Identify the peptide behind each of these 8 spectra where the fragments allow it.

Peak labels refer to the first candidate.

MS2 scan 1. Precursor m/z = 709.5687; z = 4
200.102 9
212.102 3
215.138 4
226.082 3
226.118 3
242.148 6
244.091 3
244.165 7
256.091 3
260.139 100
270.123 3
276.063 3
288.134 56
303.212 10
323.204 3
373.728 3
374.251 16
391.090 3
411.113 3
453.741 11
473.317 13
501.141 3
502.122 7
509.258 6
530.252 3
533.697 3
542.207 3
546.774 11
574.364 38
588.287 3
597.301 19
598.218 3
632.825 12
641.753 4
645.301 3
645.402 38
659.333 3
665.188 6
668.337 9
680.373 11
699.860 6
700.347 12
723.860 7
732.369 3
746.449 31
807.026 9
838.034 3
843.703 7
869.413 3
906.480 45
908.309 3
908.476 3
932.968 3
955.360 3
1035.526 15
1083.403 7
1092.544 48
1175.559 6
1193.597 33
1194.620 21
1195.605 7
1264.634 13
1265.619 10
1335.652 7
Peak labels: {"303.212": "y2 +KR", "374.251": "y3 +A", "473.317": "y4 +V", "574.364": "y5 +T", "645.402": "y6 +A", "323.204": "y6 2+", "746.449": "y7 +T", "373.728": "y7 2+", "906.480": "y8 +C[Carbamidomethyl]", "453.741": "y8 2+", "1035.526": "y9 +E", "1092.544": "y10 +G", "546.774": "y10 2+", "1193.597": "y11 +T", "597.301": "y11 2+", "1264.634": "y12 +A", "632.825": "y12 2+", "1335.652": "y13 +A", "668.337": "y13 2+", "732.369": "y14 2+ +Q", "932.968": "y18 2+", "288.134": "b2 +TW", "509.258": "y9-H2O 2+", "588.287": "y11-H2O 2+", "659.333": "y13-H2O 2+", "723.860": "y14-NH3 2+", "270.123": "b2-H2O", "598.218": "b9-NH3 2+", "260.139": "a2", "200.102": "internal AQ", "244.091": "internal QD", "276.063": "internal DC[Carbamidomethyl]", "391.090": "internal DC[Carbamidomethyl]D"}
Potential peptides: {"TWQDC[Carbamidomethyl]DYKDSAQAATGEC[Carbamidomethyl]TATVAKR selected as M+2": "fairly high, 95%"}
Intensity explained: 77% | Precursor neutral mass: 2834.246 Da (M+2 peak)

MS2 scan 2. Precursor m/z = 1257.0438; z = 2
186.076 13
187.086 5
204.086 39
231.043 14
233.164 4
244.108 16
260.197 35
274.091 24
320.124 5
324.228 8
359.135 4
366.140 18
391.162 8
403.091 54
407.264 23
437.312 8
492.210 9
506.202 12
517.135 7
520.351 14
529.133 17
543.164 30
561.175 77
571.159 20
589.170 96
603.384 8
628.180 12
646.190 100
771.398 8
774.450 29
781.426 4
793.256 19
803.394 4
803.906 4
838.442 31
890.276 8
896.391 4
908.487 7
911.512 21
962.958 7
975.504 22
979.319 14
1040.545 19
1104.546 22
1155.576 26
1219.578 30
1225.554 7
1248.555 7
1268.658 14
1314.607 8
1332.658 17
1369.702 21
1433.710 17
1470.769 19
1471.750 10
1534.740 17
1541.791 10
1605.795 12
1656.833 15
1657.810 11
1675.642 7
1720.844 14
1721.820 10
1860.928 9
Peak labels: {"260.197": "y2 +LK", "407.264": "y3 +F", "520.351": "y4 +L", "781.426": "y6 +NM[Oxidation]", "838.442": "y7 +G", "975.504": "y8 +H", "1104.546": "y9 +E", "1219.578": "y10 +D", "1332.658": "y11 +L", "1433.710": "y12 +T", "1534.740": "y13 +T", "1605.795": "y14 +A", "803.394": "y14 2+", "962.958": "y17 2+ +GFD", "231.043": "b2 +C[Pyro-carbamidomethyl]S", "403.091": "b4 +DG", "589.170": "b5 +W", "646.190": "b6 +G", "793.256": "b7 +F", "979.319": "b9 +DA", "1675.642": "b15", "603.384": "y5-CH4SO", "774.450": "y7-CH4SO", "911.512": "y8-CH4SO", "1040.545": "y9-CH4SO", "1155.576": "y10-CH4SO", "1268.658": "y11-CH4SO", "1369.702": "y12-CH4SO", "1541.791": "y14-CH4SO", "771.398": "y14-CH4SO 2+", "571.159": "b5-H2O", "628.180": "b6-H2O", "890.276": "b8-H2O", "561.175": "a5", "244.108": "internal GW", "320.124": "internal GFD", "359.135": "internal DGW", "391.162": "internal GFDA", "506.202": "internal WGFD"}
Potential peptides: {"C[Pyro-carbamidomethyl]SDGWGFDATTLDEHGNM[Oxidation]LFLK": "medium, 75%"}
Precursor neutral mass: 2512.073 Da

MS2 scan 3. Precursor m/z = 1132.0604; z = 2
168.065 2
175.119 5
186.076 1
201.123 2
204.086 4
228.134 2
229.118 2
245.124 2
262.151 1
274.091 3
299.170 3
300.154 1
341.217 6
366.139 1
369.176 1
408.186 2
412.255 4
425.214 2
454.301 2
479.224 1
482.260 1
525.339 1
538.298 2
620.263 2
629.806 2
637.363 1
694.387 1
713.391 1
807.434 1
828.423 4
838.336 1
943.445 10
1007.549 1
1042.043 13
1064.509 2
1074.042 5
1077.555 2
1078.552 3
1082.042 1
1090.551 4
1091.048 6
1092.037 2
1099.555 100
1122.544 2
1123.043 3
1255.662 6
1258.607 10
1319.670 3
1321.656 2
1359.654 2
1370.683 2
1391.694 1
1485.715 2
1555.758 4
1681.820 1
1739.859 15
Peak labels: {"175.119": "y1 +R", "262.151": "y2 +S", "425.214": "y3 +Y", "538.298": "y4 +L", "637.363": "y5 +V", "1319.670": "y11", "1074.042": "y19 2+", "229.118": "b2 +DL", "300.154": "b3 +A", "713.391": "b7", "828.423": "b8 +D", "943.445": "b9 +D", "245.124": "y2-NH3", "408.186": "y3-NH3", "807.434": "y7-CH4SO", "1007.549": "y9-CH4SO", "1255.662": "y11-CH4SO", "1485.715": "y13-CH4SO", "1042.043": "y19-CH4SO 2+", "369.176": "b4-H2O", "482.260": "b5-H2O", "201.123": "a2", "1099.555": "parent-CH4SO 2+", "1122.544": "parent-H2O 2+", "1123.043": "parent-NH3 2+"}
Potential peptides: {"DLASLGRDDFTSLSM[Oxidation]VLYSR selected as M+1": "high, 99%"}
Intensity explained: 65% | Precursor neutral mass: 2262.106 Da (M+1 peak)

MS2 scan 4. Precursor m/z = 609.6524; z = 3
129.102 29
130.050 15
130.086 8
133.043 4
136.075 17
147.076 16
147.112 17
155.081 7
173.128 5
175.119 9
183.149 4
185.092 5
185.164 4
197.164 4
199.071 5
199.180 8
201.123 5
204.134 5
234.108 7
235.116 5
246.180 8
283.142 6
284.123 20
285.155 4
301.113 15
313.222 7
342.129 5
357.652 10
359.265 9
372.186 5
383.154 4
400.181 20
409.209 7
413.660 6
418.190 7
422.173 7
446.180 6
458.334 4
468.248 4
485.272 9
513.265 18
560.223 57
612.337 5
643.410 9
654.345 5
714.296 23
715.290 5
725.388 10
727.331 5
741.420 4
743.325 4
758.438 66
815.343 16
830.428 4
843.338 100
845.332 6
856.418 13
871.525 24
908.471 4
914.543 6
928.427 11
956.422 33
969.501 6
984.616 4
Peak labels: {"147.112": "y1 +K", "246.180": "y2 +V", "359.265": "y3 +I", "458.334": "y4 +V", "643.410": "y6 +GQ", "758.438": "y7 +N[Deamidated]", "871.525": "y8 +L", "446.180": "b3 +RC[Carbamidomethyl]E", "560.223": "b4 +N", "714.296": "b6 +PG", "357.652": "b6 2+", "843.338": "b7 +E", "422.173": "b7 2+", "956.422": "b8 +L", "129.102": "y1-H2O", "130.086": "y1-NH3", "413.660": "b7-NH3 2+", "418.190": "a3", "815.343": "a7", "928.427": "a8", "155.081": "internal PG", "284.123": "internal PGE", "285.155": "internal GQV", "301.113": "internal N[Deamidated]GQ", "400.181": "internal N[Deamidated]GQV", "133.043": "imm C(cam)"}
Potential peptides: {"RC[Carbamidomethyl]ENPGELLN[Deamidated]GQVIVK": "high, 99%"}
Precursor mass error: -0.1 ppm | Intensity explained: 67% | Precursor neutral mass: 1825.935 Da

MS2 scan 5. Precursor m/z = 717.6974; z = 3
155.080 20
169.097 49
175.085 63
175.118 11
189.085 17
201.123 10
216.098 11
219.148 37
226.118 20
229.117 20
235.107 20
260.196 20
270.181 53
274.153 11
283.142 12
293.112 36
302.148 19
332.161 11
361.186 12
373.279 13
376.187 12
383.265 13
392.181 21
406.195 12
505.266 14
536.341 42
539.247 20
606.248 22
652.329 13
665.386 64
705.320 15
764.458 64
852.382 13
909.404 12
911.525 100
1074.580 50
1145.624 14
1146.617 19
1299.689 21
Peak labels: {"260.196": "y2 +IK", "373.279": "y3 +L", "536.341": "y4 +Y", "665.386": "y5 +E", "764.458": "y6 +V", "911.525": "y7 +F", "1074.580": "y8 +Y", "1145.624": "y9 +A", "1299.689": "y11 +GP", "189.085": "b2 +TS", "606.248": "b5 +SQW[Oxidation]", "705.320": "b6 +V", "852.382": "b7 +F", "909.404": "b8 +G", "155.080": "internal GP", "169.097": "internal PA", "201.123": "internal VE-CO", "216.098": "internal SQ", "226.118": "internal GPA", "229.117": "internal VE", "235.107": "internal AY", "274.153": "internal W[Oxidation]V-CO", "293.112": "internal EY", "302.148": "internal W[Oxidation]V", "332.161": "internal PAY", "376.187": "internal FVE", "392.181": "internal VEY", "406.195": "internal EYL", "505.266": "internal VEYL", "539.247": "internal YFVE", "1146.617": "y9 13C"}
Potential peptides: {"TSSQW[Oxidation]VFGPAYFVEYLIK": "medium, 70%"}
Precursor neutral mass: 2150.070 Da

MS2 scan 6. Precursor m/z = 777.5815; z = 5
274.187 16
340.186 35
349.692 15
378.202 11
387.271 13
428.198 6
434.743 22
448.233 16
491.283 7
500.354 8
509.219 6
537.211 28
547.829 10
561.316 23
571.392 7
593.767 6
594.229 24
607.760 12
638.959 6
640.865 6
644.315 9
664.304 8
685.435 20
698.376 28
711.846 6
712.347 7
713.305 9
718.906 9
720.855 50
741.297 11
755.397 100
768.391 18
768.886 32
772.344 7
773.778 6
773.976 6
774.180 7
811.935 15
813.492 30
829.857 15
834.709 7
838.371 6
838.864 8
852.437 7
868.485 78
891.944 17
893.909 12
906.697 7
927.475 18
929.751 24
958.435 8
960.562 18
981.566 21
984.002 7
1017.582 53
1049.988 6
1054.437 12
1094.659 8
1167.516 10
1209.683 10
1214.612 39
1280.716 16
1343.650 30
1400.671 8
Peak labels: {"448.233": "y3 +C[Carbamidomethyl]IR", "561.316": "y4 +L", "698.376": "y5 +H", "349.692": "y5 2+", "755.397": "y6 +G", "378.202": "y6 2+", "868.485": "y7 +I", "434.743": "y7 2+", "981.566": "y8 +I", "491.283": "y8 2+", "1094.659": "y9 +L", "547.829": "y9 2+", "1209.683": "y10 +D", "1280.716": "y11 +A", "640.865": "y11 2+", "718.906": "y13 2+ +GV", "811.935": "y15 2+ +GE", "891.944": "y16 2+ +C[Carbamidomethyl]", "927.475": "y17 2+ +A", "984.002": "y18 2+ +L", "644.315": "b7", "607.760": "b11 2+", "664.304": "b12 2+ +L", "772.344": "b14 2+ +SE", "829.857": "b15 2+ +D", "893.909": "b16 2+ +K", "638.959": "b17 3+ +Q", "1049.988": "b19 2+ +LA", "834.709": "b23 3+", "929.751": "b26 3+ +VAD", "428.198": "b4-NH3"}
Potential peptides: {"KMANAGAIC[Carbamidomethyl]C[Carbamidomethyl]HLSEDKQLAC[Carbamidomethyl]GEGVADLIIGHLC[Carbamidomethyl]IR selected as M+3": "fairly high, 95%"}
Intensity explained: 50% | Precursor neutral mass: 3882.871 Da (M+3 peak)

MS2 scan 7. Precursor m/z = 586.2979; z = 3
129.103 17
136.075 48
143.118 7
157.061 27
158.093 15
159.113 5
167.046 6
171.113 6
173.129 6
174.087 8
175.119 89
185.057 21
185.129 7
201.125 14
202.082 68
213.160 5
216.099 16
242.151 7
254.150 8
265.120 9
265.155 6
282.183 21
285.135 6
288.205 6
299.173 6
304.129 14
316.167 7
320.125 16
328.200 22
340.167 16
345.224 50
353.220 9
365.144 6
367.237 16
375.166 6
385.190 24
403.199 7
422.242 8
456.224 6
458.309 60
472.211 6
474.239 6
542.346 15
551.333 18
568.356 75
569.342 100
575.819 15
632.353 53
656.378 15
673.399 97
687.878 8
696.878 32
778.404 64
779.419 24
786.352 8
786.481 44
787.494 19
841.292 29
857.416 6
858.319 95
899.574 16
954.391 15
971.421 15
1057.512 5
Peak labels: {"175.119": "y1 +R", "288.205": "y2 +I", "345.224": "y3 +G", "458.309": "y4 +L", "673.399": "y6 +SQ", "786.481": "y7 +L", "899.574": "y8 +I", "575.819": "y10 2+ +ND[Cation:Na]", "632.353": "y11 2+ +L", "696.878": "y12 2+ +E", "778.404": "y13 2+ +Y", "202.082": "b2 +SN", "365.144": "b3 +Y", "858.319": "b7", "971.421": "b8 +I", "158.093": "y1-NH3", "328.200": "y3-NH3", "569.342": "y5-NH3", "656.378": "y6-NH3", "687.878": "y12-H2O 2+", "185.057": "b2-NH3", "841.292": "b7-NH3", "954.391": "b8-NH3", "174.087": "a2", "143.118": "internal LG-CO", "171.113": "internal LG", "173.129": "internal LS-CO", "201.125": "internal LS", "216.099": "internal SQ", "242.151": "internal QL", "299.173": "internal QLG", "136.075": "imm Y"}
Potential peptides: {"SNYELNDILSQLGIR with a sodium ion in place of a proton (+21.982 Da); the site is not settled": "fairly high, 90%"}
Precursor neutral mass: 1755.872 Da

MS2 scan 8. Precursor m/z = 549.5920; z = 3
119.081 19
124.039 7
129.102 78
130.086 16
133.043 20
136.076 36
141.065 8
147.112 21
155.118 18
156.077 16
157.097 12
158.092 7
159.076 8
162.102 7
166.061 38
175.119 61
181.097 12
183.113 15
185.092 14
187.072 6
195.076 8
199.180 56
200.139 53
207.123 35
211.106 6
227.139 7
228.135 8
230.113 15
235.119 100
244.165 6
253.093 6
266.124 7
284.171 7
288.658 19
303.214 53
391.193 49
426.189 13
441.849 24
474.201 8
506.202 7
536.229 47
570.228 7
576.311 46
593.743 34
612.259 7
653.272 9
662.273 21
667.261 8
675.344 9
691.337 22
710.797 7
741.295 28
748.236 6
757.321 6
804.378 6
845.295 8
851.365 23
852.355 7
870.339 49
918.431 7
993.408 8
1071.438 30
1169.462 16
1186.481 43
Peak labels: {"175.119": "y1 +R", "391.193": "y3 +SE", "691.337": "y6 +DGK", "851.365": "y7 +C[Carbamidomethyl]", "426.189": "y7 2+", "1186.481": "y10 +N[Deamidated]GY", "593.743": "y10 2+", "662.273": "y11 2+ +H", "441.849": "y11 3+", "710.797": "y12 2+ +P", "474.201": "y12 3+", "576.311": "b5", "288.658": "b5 2+", "1071.438": "b9", "536.229": "b9 2+", "158.092": "y1-NH3", "1169.462": "y10-NH3", "653.272": "y11-H2O 2+", "199.180": "a2", "570.228": "internal PHN[Deamidated]GY", "133.043": "imm C(cam)", "136.076": "imm Y"}
Potential peptides: {"LIPHN[Deamidated]GYC[Carbamidomethyl]DGKSER": "high, 99%"}
Precursor mass error: +1.4 ppm | Intensity explained: 44% | Precursor neutral mass: 1645.754 Da

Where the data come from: Digestion was done with trypsin.